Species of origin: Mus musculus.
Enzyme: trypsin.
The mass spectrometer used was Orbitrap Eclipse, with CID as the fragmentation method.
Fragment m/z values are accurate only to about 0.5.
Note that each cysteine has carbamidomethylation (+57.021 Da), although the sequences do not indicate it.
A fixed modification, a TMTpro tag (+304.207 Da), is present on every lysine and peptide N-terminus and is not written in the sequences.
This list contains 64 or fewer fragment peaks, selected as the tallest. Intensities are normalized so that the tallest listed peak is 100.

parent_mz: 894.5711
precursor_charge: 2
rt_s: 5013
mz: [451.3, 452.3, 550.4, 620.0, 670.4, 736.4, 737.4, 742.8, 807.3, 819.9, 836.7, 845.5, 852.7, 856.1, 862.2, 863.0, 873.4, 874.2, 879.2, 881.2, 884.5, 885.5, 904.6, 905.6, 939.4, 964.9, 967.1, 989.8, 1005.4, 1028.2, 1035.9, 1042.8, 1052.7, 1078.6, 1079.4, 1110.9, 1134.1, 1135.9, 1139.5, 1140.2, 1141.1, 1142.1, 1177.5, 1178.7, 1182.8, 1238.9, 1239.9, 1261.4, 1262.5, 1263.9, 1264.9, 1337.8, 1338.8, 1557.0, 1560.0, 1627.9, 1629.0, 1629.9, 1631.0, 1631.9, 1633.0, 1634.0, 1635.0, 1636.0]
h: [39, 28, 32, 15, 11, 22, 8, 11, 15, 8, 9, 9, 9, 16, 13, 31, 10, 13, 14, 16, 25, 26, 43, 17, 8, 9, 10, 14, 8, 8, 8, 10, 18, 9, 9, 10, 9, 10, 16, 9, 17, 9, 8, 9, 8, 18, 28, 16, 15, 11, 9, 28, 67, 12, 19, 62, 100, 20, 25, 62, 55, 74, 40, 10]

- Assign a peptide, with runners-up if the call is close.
  FKPAWVK [0.99]

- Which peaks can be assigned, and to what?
  904.6: y5
451.3: y1
550.4: y2
1337.8: b6
452.3: b1
885.5: parent-H2O++
884.5: b2
736.4: y3
1052.7: b4
1238.9: b5
905.6: y5 iso1
620.0: b5++
737.4: y3 iso1

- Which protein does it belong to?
  Carboxylesterase 3A (Ces3a, Q63880), residues 451 to 457 (other genes whose proteins hold it: 1).

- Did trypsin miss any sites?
  Zero missed sites.